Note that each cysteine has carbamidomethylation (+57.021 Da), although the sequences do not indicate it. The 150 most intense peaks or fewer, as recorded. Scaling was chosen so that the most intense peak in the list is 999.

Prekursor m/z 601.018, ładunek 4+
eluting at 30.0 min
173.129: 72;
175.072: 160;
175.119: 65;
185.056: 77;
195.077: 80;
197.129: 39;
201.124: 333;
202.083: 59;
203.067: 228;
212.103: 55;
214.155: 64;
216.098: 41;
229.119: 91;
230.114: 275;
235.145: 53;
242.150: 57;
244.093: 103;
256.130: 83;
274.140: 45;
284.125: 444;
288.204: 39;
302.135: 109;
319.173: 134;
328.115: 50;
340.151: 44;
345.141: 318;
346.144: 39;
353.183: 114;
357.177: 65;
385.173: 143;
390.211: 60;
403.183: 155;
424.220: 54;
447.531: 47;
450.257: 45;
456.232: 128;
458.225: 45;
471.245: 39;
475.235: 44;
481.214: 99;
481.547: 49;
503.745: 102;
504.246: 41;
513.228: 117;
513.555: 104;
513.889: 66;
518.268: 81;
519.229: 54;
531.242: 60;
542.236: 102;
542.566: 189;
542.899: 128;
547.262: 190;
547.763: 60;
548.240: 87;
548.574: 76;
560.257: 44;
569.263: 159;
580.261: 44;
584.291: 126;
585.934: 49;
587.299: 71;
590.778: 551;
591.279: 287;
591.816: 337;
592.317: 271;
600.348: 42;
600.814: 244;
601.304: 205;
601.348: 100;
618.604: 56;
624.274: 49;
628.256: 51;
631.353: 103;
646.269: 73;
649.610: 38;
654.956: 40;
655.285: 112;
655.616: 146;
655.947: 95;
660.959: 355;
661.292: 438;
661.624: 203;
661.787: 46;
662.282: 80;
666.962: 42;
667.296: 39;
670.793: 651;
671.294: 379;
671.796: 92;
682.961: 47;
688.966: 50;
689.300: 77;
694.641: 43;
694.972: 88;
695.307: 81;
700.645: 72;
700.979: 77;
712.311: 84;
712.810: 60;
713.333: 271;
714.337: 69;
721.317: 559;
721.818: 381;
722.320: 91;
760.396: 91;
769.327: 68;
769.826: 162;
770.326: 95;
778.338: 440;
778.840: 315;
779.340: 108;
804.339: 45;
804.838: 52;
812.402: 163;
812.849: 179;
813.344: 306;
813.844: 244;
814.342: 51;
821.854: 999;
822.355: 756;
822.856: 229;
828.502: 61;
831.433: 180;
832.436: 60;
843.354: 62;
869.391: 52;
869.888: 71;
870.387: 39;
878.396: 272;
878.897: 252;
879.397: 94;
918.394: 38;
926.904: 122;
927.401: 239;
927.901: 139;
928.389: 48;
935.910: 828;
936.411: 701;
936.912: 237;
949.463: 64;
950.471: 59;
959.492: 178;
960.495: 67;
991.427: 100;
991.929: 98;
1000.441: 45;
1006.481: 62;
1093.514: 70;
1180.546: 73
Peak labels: 173.13 int. VT-CO | 175.07 a2 | 175.12 y1 | 185.06 b2-H2O | 201.12 int. VT | 202.08 int. SN | 203.07 b2 | 212.10 int. TQ-H2O | 216.10 int. NT | 229.12 int. DL | 230.11 int. TQ | 244.09 int. QD | 274.14 a3 | 284.13 b3-H2O | 302.14 b3 | 319.17 y3 | 345.14 int. TQD | 346.14 int. TQD 13C | 357.18 int. QDL | 385.17 b4-H2O | 403.18 b4 | 447.53 y12+++ | 456.23 y4 | 458.23 int. TQDL | 475.24 y8++ | 481.21 y13+++ | 481.55 y13+++ 13C | 503.75 y9++ | 504.25 y9++ 13C | 513.23 b5-H2O | 519.23 y14+++ | 531.24 b5 | 547.26 y10++ | 547.76 y10++ 13C | 548.24 y15+++ | 548.57 y15+++ 13C | 584.29 y5 | 585.93 y16+++ | 590.78 y11++ | 591.28 y11++ 13C | 624.27 y17+++ | 628.26 b6-H2O | 646.27 b6 | 662.28 y12-NH3++ | 666.96 y18+++ | 667.30 y18+++ 13C | 670.79 y12++ | 671.29 y12++ 13C | 671.80 y12++ 13C2 | 694.97 b19+++ | 695.31 b19+++ 13C | 700.65 y19+++ | 700.98 y19+++ 13C | 712.31 y13-H2O++ | 712.81 y13-H2O++ 13C | 713.33 y6 | 714.34 y6 13C | 721.32 y13++ | 721.82 y13++ 13C | 722.32 y13++ 13C2 | 769.33 y14-H2O++ | 769.83 y14-NH3++ | 770.33 y14-NH3++ 13C | 778.34 y14++ | 778.84 y14++ 13C | 779.34 y14++ 13C2 | 812.40 y7 | 812.85 y15-H2O++ | 813.34 y15-NH3++ | 813.84 y15-NH3++ 13C | 814.34 y15-NH3++ 13C2 | 821.85 y15++ | 822.36 y15++ 13C | 822.86 y15++ 13C2 | 869.39 y16-H2O++ | 869.89 y16-NH3++ | 870.39 y16-NH3++ 13C | 878.40 y16++ | 878.90 y16++ 13C | 879.40 y16++ 13C2 | 926.90 y17-H2O++ | 927.40 y17-NH3++ | 927.90 y17-NH3++ 13C | 935.91 y17++ | 936.41 y17++ 13C | 936.91 y17++ 13C2 | 949.46 y8 | 950.47 y8 13C | 991.43 y18-NH3++ | 991.93 y18-NH3++ 13C | 1006.48 y9 | 1093.51 y10 | 1180.55 y11
Candidate: DSVTQDLSNTCSSGHVEQHSGR (prob. 0.99)
Calculated mass: 2400.0360 Da
Backbone bonds with an ion: 19 of 21
Residues whose order the peaks leave open: D1-S2, S20-G21

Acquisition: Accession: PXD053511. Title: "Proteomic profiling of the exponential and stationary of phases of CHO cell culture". Organism of origin: Cricetulus griseus. Sample conditions: strain: CHO-K1GS (non-antibody producing); material: cell pellet; medium: CD FortiCHO with 4 mM L-glutamine; treatment: cycloheximide before harvest; dose: 100 µg/ml for 5 min; time: 96 h (exponential phase). Protein digestion was performed with trypsin. Note that the data were acquired on Orbitrap Eclipse with HCD fragmentation.